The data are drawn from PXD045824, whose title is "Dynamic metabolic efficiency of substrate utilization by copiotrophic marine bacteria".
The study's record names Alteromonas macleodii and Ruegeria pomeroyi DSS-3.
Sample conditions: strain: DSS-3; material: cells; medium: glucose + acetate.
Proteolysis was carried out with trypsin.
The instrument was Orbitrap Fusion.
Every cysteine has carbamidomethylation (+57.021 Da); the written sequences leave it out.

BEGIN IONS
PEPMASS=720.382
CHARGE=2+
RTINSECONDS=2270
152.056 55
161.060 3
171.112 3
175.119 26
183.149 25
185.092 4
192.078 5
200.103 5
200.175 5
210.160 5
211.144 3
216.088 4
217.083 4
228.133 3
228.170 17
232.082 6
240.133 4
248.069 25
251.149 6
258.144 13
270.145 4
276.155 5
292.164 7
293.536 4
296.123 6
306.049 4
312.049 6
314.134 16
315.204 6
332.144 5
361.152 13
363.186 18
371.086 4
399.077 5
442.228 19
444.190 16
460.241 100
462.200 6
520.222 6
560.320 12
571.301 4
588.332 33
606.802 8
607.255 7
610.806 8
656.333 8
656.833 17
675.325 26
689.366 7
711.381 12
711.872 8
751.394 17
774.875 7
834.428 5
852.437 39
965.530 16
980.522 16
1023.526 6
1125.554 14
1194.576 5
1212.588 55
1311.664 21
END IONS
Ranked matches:
1. KVSCLTYKPSEK | 0.99
Modifications: only the fixed ones; Molecular formula: C63H106N16O20S; Bonds covered: 9 of 11; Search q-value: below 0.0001; Species: Ruegeria pomeroyi
Assignments: 276.155 y2, 363.186 y3, 460.241 y4, 588.332 y5, 751.394 y6, 965.530 y8, 1125.554 y9, 1212.588 y10, 606.802 y10 2+, 1311.664 y11, 656.333 y11 2+, 228.170 b2, 315.204 b3, 689.366 b6, 852.437 b7, 980.522 b8, 258.144 y2-H2O, 442.228 y4-H2O, 1194.576 y10-H2O, 210.160 b2-H2O, 211.144 b2-NH3, 834.428 b7-H2O, 200.175 a2, 711.381 precursor-H2O 2+, 711.872 precursor-NH3 2+, 185.092 internal-PS, 217.083 internal-SE, 248.069 internal-SC, 292.164 internal-YK, 296.123 internal-PSE-H2O, 314.134 internal-PSE, 361.152 internal-SCL, 462.200 internal-SCLT